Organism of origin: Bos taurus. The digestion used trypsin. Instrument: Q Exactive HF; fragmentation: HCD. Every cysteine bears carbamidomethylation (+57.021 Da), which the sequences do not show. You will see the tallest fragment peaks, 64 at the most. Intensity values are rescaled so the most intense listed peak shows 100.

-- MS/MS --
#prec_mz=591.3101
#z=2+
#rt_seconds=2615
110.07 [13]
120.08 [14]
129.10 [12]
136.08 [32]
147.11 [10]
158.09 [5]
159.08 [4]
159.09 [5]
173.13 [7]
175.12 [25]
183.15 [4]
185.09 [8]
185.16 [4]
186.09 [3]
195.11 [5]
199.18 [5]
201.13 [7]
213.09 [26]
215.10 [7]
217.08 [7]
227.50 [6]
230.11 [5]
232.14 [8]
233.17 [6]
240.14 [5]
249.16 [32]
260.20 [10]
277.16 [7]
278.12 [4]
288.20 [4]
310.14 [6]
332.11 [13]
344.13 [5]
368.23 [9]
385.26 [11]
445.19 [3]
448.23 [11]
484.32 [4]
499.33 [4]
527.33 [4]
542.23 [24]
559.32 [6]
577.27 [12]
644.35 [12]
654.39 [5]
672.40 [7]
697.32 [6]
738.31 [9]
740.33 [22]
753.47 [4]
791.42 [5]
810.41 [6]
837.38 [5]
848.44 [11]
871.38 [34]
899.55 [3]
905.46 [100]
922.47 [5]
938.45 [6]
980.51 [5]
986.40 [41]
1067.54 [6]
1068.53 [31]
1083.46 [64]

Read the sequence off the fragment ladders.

Precursor neutral mass is 1180.606 Da (m/z 591.3101, charge state 2+).

y series, C-terminal end first, starting from the mass of water plus a proton (19.018):
y1 175.12: +156.10 = R
y2 288.20: +113.08 = L/I
y3 385.26: +97.06 = P
y4 484.32: +99.06 = V
y5 644.35: +160.03 = C(+57.02)
y6 791.42: +147.07 = F
y7 848.44: +57.02 = G
y8 905.46: +57.02 = G
y9 1068.53: +163.07 = Y
MH+ - last y ion: 113.08 = L/I

Calculated mass 1180.606 Da; matched peptide IYGGFCVPIR. The steps do not tell L from I, so the letters chosen there are not shown by the ladders.

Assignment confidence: 99%
Matched peaks: immonium F (120.08), immonium Y (136.08), y1-NH3 (158.09), y1 (175.12), a2 (249.16), b2 (277.16), int(YGG) (278.12), y2 (288.20), y3-NH3 (368.23), y3 (385.26), y4 (484.32), y5 (644.35), y6 (791.42), y7 (848.44), y8 (905.46), y9 (1068.53)